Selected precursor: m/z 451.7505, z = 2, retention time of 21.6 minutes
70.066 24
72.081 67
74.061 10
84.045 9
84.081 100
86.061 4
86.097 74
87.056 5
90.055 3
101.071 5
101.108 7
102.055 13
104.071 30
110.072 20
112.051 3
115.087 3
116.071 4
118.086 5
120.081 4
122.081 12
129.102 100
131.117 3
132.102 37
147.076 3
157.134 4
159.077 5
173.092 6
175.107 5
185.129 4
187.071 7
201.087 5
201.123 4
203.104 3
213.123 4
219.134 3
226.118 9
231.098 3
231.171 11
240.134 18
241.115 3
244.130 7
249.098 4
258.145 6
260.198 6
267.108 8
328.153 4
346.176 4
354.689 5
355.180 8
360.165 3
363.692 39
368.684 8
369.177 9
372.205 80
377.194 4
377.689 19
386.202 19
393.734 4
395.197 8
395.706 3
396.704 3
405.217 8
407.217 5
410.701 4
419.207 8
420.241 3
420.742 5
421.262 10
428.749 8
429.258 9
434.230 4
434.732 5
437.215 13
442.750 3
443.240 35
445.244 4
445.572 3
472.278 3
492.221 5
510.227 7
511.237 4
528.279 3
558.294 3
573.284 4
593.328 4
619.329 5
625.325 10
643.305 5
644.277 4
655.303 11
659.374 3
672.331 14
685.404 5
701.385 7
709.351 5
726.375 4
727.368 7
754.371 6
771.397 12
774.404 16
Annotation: 72.081 -> V immonium | 84.045 -> E-H2O immonium | 84.081 -> K-NH3 immonium | 86.097 -> L/I immonium | 87.056 -> N immonium | 101.108 -> a_1 | 102.055 -> E immonium | 132.102 -> y_1 | 226.118 -> b_2-H2O | 231.171 -> y_2 | 244.130 -> b_2 | 328.153 -> b_6-NH3 2+ | 377.194 -> b_7-H2O 2+ | 377.689 -> b_7-NH3 2+ | 386.202 -> b_7 2+ | 442.750 -> parent-H2O 2+ | 443.240 -> parent-NH3 2+ | 558.294 -> b_5 | 655.303 -> b_6-NH3 | 659.374 -> y_6 | 672.331 -> b_6 | 754.371 -> b_7-NH3 | 771.397 -> b_7 | 774.404 -> y_7
ID: KDKEGNVL
Estimated confidence: 0.95
PTMs: none | Calculated monoisotopic mass: 901.4869 Da | Share of listed intensity explained: 42% | Backbone bonds with an ion: 5 of 7 | Protein: Centrosomal P4.1-associated protein (CPAP, Q9HC77) | Position in protein: 1326-1333 | Protein's organism: Homo sapiens | Neutral mass: 901.486 Da

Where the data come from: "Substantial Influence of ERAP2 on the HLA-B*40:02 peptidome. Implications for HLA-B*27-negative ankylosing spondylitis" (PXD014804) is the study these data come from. This sample is of Homo sapiens origin. Sample details: strain: HMy2.C1R transfected with HLA-B*40:02; material: B lymphoblastoid cells; extract: HLA class I-bound peptides (W6/32 immunoaffinity, acid elution). Undigested sample; no protease applied. Instrument and fragmentation method: Q Exactive, HCD.